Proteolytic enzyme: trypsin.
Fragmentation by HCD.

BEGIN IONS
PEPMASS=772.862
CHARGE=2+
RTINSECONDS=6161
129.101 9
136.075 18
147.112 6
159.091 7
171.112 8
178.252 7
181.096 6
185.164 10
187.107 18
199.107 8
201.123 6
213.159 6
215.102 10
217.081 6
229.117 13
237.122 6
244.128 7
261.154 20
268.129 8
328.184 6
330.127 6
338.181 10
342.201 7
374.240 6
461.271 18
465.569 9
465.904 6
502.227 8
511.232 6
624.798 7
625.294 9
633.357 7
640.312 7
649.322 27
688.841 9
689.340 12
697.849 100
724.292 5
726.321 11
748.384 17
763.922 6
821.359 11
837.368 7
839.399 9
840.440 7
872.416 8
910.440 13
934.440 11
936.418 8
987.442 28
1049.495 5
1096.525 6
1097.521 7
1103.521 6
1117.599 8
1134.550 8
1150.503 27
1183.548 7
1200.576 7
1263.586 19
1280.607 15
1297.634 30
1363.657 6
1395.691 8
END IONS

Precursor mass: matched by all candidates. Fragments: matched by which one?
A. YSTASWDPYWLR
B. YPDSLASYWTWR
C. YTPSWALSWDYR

C = YTPSWALSWDYR. Looking at matched b and y ions, we get 0 for A, 0 for B and 7 for C.

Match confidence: 99%
Assignments: 338.181 -> y2 +YR; 726.321 -> y5 +SWD; 839.399 -> y6 +L; 910.440 -> y7 +A; 1096.525 -> y8 +W; 1183.548 -> y9 +S; 1280.607 -> y10 +P; 1263.586 -> y10-NH3; 1363.657 -> y11-H2O; 237.122 -> a2; 136.075 -> imm. Y; 159.091 -> imm. W; 1097.521 -> y8 isotope